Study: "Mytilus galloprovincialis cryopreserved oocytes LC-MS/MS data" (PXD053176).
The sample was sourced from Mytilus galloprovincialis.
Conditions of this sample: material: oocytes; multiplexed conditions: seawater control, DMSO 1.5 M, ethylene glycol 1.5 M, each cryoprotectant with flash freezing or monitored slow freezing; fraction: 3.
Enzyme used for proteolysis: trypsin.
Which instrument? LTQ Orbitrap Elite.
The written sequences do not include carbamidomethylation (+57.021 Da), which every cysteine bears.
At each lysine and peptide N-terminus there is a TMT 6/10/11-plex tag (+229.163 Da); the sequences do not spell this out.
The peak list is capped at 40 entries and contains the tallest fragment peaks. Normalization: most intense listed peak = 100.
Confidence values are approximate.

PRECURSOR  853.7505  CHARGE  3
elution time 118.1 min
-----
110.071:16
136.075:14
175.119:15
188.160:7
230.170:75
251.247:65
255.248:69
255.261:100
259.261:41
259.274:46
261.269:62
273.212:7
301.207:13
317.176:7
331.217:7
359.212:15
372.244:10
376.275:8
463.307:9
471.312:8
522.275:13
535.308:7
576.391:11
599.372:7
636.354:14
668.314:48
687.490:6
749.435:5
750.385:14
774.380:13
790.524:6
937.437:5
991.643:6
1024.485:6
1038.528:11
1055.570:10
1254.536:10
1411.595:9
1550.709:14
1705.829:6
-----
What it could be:
  LQQNQVDIHDDFIQSCVDR, probable, 90%
Intensity explained: 18%; Backbone bonds with an ion: 6 of 18; Protein match: Ubiquitin carboxyl-terminal hydrolase 9/24 (MGAL_10B029378, A0A8B6BZS0); Observed mass: 2558.230 Da; Order not fixed by the main ion series: L1-Q2, N4-D7, I8-H9, F12-D18
Annotated peaks: whole tag (230.170) | immonium H (110.071) | y1 (175.119) | y10 (1254.536) | b7 (1055.570) | b2 (471.312) | b3 (599.372) | y8 (1024.485)
Probably co-isolated: EYLDSTDENDKTILSK (3+, m/z 853.46): y1 (376.275) | y2 (463.307) | b2 (522.275) | y3 (576.391) | b4 (750.385) | y5 (790.524) | b10 (1411.595)